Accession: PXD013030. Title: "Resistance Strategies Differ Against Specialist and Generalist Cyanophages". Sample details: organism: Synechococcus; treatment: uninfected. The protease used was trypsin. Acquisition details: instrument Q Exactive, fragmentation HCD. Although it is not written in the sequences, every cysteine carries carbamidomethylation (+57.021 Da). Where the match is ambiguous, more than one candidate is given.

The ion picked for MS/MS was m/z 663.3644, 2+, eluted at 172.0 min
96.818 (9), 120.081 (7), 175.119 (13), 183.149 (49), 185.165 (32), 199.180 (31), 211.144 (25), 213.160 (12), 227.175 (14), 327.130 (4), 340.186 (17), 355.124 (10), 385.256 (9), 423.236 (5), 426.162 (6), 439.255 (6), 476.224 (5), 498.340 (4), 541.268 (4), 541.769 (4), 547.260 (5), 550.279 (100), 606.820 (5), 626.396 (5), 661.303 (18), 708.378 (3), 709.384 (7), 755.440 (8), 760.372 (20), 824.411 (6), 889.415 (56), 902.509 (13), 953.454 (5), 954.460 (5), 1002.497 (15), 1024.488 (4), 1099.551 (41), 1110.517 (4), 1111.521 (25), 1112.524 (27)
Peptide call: ILPIEVNAWDR
Estimated confidence: near certain, 99%
Could also be: none
Modifications: none | Share of listed intensity explained: 67% | Bond coverage: 9 of 10 | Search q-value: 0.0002 | Precursor neutral mass: 1324.714 Da | Order taken from the database: W9-D10
Fragment matches: 550.279 -> y9²⁺; 889.415 -> y7; 183.149 -> internal LP-CO; 1099.551 -> y9; 199.180 -> a2; 211.144 -> internal LP; 760.372 -> y6; 661.303 -> y5; 340.186 -> internal PIE; 1002.497 -> y8; 227.175 -> b2; 175.119 -> y1; 439.255 -> internal PIEV; 547.260 -> y4; 606.820 -> y10²⁺; 476.224 -> y3; 541.769 -> y9-NH3²⁺; 541.268 -> y9-H2O²⁺